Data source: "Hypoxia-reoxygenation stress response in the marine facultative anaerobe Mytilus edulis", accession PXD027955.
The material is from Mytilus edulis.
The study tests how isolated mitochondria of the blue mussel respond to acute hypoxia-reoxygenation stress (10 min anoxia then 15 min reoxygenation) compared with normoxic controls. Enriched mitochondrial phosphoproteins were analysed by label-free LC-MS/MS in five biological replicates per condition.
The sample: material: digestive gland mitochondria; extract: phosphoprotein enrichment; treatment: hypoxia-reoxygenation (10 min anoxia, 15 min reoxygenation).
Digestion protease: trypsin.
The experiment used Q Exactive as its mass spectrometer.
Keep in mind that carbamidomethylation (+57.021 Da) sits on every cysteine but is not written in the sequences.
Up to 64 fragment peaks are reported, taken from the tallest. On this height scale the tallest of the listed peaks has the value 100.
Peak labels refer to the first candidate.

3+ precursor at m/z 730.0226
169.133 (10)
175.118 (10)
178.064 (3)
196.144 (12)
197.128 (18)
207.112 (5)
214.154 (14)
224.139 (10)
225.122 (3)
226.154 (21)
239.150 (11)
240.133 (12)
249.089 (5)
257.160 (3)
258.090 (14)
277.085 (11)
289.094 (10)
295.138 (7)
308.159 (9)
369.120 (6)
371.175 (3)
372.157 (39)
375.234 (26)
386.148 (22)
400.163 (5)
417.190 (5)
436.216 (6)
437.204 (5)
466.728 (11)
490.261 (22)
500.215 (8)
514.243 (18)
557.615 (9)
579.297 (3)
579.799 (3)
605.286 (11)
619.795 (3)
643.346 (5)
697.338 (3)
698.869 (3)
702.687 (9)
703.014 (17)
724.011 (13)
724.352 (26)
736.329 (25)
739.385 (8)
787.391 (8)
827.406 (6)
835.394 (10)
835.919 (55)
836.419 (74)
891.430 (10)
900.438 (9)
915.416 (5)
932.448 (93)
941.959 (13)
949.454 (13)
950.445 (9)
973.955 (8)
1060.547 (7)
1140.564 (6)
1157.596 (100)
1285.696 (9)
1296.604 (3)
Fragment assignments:
m/z 175.118: y1
m/z 375.234: y3
m/z 490.261: y4
m/z 605.286: y5
m/z 736.329: y6
m/z 835.394: y7
m/z 932.448: y8
m/z 466.728: y8 2+
m/z 1060.547: y9
m/z 1157.596: y10
m/z 579.297: y10 2+
m/z 1285.696: y11
m/z 643.346: y11 2+
m/z 787.391: y13 2+
m/z 835.919: y14 2+
m/z 900.438: y15 2+
m/z 973.955: y16 2+
m/z 915.416: y8-NH3
m/z 1140.564: y10-NH3
m/z 698.869: y12-NH3 2+
m/z 827.406: y14-NH3 2+
m/z 891.430: y15-H2O 2+
m/z 941.959: y16-CH4SO 2+
m/z 224.139: b2-H2O
m/z 225.122: b2-NH3
m/z 371.175: b3-H2O
m/z 372.157: b3-NH3
m/z 500.215: b4-H2O
m/z 619.795: b10-H2O 2+
m/z 214.154: a2
m/z 724.011: p-H2O 3+
m/z 724.352: p-NH3 3+
m/z 169.133: internal-PV-CO
m/z 197.128: internal-PV
m/z 226.154: internal-KP
m/z 249.089: internal-M(+15.99)E-CO
m/z 257.160: internal-QK
m/z 258.090: internal-PC
m/z 277.085: internal-M(+15.99)E
m/z 289.094: internal-CQ
m/z 386.148: internal-PCQ
m/z 417.190: internal-CQK
m/z 514.243: internal-PCQK
m/z 739.385: internal-PCQKPK
m/z 579.799: y10 2+ 13C
m/z 836.419: y14 2+ 13C
Likeliest peptide: QLM(+15.99)EPCQKPKPVMDDLSR (0.99)
Precursor error: -1.2 ppm
Cleavages seen: 14 of 17
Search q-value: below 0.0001
From protein: Tyrosine-protein kinase (MEDL_6393, A0A8S3Q462)
Organism: Mytilus edulis